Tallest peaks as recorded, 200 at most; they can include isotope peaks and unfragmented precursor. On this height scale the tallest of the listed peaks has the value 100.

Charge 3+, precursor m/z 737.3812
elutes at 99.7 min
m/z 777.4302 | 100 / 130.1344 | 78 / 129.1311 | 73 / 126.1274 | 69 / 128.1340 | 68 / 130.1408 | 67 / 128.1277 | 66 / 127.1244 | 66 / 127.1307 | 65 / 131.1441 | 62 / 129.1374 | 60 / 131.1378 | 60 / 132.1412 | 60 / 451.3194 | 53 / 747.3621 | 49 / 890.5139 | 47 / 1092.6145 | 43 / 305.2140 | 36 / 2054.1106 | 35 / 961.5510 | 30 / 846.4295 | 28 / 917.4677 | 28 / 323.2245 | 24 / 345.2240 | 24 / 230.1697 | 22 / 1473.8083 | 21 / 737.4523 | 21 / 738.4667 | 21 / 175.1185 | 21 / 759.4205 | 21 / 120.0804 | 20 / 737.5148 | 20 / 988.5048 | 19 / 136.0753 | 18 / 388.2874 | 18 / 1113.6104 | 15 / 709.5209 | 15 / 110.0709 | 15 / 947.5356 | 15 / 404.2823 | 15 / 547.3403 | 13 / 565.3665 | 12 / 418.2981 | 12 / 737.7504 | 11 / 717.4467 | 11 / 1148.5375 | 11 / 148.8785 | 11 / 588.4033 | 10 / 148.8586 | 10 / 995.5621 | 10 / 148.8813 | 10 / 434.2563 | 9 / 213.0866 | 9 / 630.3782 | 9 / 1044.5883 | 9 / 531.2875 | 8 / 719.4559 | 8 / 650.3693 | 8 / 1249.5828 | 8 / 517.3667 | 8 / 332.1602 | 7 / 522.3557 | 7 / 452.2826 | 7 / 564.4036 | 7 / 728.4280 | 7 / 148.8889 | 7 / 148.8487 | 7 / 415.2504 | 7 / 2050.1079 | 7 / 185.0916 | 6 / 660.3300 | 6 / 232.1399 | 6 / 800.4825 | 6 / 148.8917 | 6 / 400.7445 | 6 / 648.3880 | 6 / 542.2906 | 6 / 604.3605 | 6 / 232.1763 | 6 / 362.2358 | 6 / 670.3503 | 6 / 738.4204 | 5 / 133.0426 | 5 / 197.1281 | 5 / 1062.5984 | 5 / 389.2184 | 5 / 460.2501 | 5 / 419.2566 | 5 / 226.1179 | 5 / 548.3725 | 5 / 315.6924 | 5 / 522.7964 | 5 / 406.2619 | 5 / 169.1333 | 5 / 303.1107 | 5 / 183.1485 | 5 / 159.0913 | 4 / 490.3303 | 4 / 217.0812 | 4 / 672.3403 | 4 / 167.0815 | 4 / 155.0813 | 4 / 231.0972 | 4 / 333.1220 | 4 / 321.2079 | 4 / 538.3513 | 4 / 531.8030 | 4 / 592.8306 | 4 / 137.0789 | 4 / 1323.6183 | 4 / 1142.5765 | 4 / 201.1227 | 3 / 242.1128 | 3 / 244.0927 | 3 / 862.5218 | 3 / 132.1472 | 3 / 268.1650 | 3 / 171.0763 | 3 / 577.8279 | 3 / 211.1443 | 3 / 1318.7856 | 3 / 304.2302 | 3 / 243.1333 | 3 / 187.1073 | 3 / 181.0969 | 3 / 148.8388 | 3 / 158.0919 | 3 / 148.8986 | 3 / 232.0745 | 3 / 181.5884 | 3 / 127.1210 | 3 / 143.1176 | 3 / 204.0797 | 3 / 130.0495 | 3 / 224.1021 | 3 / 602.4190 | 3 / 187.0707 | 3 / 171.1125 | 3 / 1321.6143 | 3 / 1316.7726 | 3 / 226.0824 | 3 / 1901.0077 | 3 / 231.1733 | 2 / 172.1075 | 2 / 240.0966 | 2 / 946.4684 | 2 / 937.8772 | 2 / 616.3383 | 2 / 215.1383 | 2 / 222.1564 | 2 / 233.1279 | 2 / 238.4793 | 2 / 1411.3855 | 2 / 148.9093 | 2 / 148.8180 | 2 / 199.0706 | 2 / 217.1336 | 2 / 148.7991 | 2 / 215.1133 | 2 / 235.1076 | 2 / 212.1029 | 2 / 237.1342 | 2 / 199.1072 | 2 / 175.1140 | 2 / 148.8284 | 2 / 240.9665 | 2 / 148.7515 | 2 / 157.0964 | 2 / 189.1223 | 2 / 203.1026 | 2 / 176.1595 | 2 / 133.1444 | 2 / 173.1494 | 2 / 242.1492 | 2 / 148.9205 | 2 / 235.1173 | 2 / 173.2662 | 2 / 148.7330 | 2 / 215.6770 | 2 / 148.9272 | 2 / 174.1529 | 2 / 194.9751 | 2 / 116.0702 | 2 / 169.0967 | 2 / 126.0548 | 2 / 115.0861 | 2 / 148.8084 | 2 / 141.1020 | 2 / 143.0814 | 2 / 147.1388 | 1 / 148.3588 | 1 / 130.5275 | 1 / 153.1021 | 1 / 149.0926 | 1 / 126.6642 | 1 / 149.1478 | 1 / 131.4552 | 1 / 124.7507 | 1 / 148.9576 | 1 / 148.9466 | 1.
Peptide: (tmtpro)-EITELATC(cam)AAVSEADIGR
Certainty: 99%
Modifications: a TMTpro tag on the N-terminus and carbamidomethylation on C8; Theoretical neutral mass: 2209.1221 Da; Precursor mass error: -0.2 ppm; Intensity explained: 59%; Backbone bonds with an ion: 17 of 17; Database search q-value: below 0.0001; From protein: Protein SON (Son, Q9QX47); Residues: 1603-1620; Species: Mus musculus; Measured neutral mass: 2209.122 Da
Fragment ions: y1 175.1185; y2 232.1399; y3 345.2240; y4 460.2501; y5 531.2875; y6 660.3300; y7 747.3621; y8 846.4295; y9 917.4677; y10 988.5048; y11 1148.5375; y12 1249.5828; b1 434.2563; b2 547.3403; b3 648.3880; b4 777.4302; b5 890.5139; b6 961.5510; b7 1062.5984; y1-NH3 158.0919; y2-NH3 215.1133; b3-H2O 630.3782; b4-H2O 759.4205; b7-H2O 1044.5883; a1 406.2619; a5 862.5218; int AAV 242.1492; int C(cam)AA 303.1107; int ATC(cam) 333.1220; imm(C(cam)) 133.0426; whole tag 305.2140; reporter 126.1274; reporter 127.1210; reporter 127.1244; reporter 127.1307; reporter 128.1277; reporter 128.1340; reporter 129.1311; reporter 129.1374; reporter 130.1344; reporter 130.1408; reporter 131.1378; reporter 131.1441; reporter 132.1412; reporter 132.1472; reporter 133.1444

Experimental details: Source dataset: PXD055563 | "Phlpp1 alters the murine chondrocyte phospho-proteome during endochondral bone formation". Derived from Mus musculus. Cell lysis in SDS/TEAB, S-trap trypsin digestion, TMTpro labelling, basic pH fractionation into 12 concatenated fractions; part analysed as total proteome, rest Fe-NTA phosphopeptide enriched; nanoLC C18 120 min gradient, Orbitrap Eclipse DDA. Experimental condition: material: chondrocytes; extract: total protein (unenriched); fraction: 05. Proteolytic enzyme: trypsin.